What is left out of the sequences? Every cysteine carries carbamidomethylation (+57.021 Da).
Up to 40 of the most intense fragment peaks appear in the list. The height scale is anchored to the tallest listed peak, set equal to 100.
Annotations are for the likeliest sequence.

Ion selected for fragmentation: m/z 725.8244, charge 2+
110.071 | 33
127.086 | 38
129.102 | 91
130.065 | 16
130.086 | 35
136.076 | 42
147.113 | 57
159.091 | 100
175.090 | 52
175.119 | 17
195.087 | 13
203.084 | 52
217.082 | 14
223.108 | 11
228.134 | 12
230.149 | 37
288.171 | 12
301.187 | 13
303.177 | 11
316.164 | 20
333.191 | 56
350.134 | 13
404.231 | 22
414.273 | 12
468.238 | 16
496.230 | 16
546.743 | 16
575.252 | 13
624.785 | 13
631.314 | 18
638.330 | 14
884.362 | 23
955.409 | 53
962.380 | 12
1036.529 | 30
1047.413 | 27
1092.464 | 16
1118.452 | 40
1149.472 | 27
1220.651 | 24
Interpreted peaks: 147.11 [y1 +K]; 333.19 [y2 +W]; 404.23 [y3 +A]; 638.33 [y5 +AY]; 955.41 [y8 +SDD]; 1092.46 [y9 +H]; 546.74 [y9++]; 575.25 [y10++ +G]; 624.79 [y11++ +V]; 203.08 [b2 +AM]; 496.23 [b5 +VGH]; 884.36 [b9]; 1047.41 [b10 +Y]; 1118.45 [b11 +A]; 129.10 [y1-H2O]; 130.09 [y1-NH3]; 316.16 [y2-NH3]; 175.09 [a2]; 468.24 [a5]; 195.09 [int(GH)]; 350.13 [int(DAY)]; 110.07 [Imm-H]; 136.08 [Imm-Y]; 159.09 [Imm-W]
Peptide call: AMVGHSDDAYAWK [very high]
PTMs: none
Theoretical neutral mass: 1449.6347 Da
Precursor error: -0.3 ppm
Intensity explained: 73%
Backbone bonds with an ion: 9 of 12
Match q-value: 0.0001
Residues whose order the peaks leave open: A1-M2, S6-D8

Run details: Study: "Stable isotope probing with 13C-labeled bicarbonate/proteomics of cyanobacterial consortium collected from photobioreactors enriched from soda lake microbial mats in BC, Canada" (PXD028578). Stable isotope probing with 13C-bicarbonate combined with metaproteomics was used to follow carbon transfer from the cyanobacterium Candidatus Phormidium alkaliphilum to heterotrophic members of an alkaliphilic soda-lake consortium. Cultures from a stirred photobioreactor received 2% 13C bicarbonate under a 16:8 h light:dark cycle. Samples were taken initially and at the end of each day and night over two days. Experimental condition: organism: cyanobacterial consortium (Candidatus Phormidium alkaliphilum with heterotrophic bacteria); material: cell pellet; treatment: 13C-bicarbonate (2% 13C); setting: stirred photobioreactor, 16:8 h light:dark. Digestion was done with trypsin. Run on Q Exactive, fragmented with HCD.